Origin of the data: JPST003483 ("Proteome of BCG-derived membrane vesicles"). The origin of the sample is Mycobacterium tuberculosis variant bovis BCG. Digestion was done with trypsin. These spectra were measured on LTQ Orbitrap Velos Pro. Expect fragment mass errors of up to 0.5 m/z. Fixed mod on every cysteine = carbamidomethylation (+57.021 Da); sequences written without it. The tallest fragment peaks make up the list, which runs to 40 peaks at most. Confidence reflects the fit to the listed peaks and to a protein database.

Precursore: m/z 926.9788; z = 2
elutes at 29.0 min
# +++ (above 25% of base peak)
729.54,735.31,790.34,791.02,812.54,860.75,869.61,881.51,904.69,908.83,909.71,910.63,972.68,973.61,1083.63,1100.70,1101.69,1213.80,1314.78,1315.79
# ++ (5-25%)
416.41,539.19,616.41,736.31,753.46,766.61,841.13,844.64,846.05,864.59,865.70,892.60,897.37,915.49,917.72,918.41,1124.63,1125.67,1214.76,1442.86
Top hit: DGTHQTLQGADLTVIGAR (firm, 99%)
Modifications: none
Formula: C77H129N25O28
Calculated monoisotopic mass: 1851.9439 Da
Mass error: -0.5 ppm
Backbone bonds with an ion: 12 of 17
Protein match: Cell surface glycolipoprotein MPT83 (mpt83, P9WNF3)
Specificity: one end was not made by the enzyme
Residues the ladder does not order: T3-H4, T13-V14, I15-R18
Explained peaks: {"y4": 416.41, "y6": 616.41, "y7": 729.54, "y8": 844.64, "y9": 915.49, "y10": 972.68, "y11": 1100.70, "y12": 1213.80, "y13": 1314.78, "y14": 1442.86, "y16 2+": 841.13, "y17 2+": 869.61, "b5": 539.19, "b7": 753.46, "b8": 881.51, "b11": 1124.63, "y11-NH3": 1083.63, "b8-NH3": 864.59, "prec-H2O 2+": 918.41, "y10 13C": 973.61, "y11 13C": 1101.69, "b11 13C": 1125.67, "y12 13C": 1214.76, "y13 13C": 1315.79}